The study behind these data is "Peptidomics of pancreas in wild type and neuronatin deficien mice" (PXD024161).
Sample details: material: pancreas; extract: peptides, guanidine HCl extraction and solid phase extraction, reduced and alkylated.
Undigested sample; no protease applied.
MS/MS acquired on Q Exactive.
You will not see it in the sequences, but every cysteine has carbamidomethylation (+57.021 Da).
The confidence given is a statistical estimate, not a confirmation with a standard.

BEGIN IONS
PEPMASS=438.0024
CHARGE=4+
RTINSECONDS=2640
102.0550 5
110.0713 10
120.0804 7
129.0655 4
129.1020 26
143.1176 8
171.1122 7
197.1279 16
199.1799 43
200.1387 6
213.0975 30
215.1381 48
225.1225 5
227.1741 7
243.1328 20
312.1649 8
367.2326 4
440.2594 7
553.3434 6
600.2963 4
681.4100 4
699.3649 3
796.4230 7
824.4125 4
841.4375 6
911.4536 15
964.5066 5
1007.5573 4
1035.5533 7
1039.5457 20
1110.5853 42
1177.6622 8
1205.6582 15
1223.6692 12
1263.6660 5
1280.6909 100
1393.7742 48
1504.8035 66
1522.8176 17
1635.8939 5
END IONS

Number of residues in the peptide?
Length: 16 residues.

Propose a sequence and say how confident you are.
LIEIGLAKDDQLKVHG (0.99)

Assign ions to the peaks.
102.0550 (Imm-E) | 110.0713 (Imm-H) | 143.1176 (int. IG-CO) | 171.1122 (int. IG) | 199.1799 (a2+) | 200.1387 (int. AK) | 213.0975 (y2+) | 215.1381 (int. IE-CO) | 225.1225 (int. IE-H2O) | 227.1741 (b2+) | 243.1328 (int. IE) | 312.1649 (y3+) | 440.2594 (y4+) | 553.3434 (y5+) | 796.4230 (y7+) | 911.4536 (y8+) | 1039.5457 (y9+) | 1110.5853 (y10+) | 1205.6582 (y11-H2O+) | 1223.6692 (y11+) | 1263.6660 (y12-NH3+) | 1280.6909 (y12+) | 1393.7742 (y13+) | 1504.8035 (y14-H2O+) | 1522.8176 (y14+) | 1635.8939 (y15+)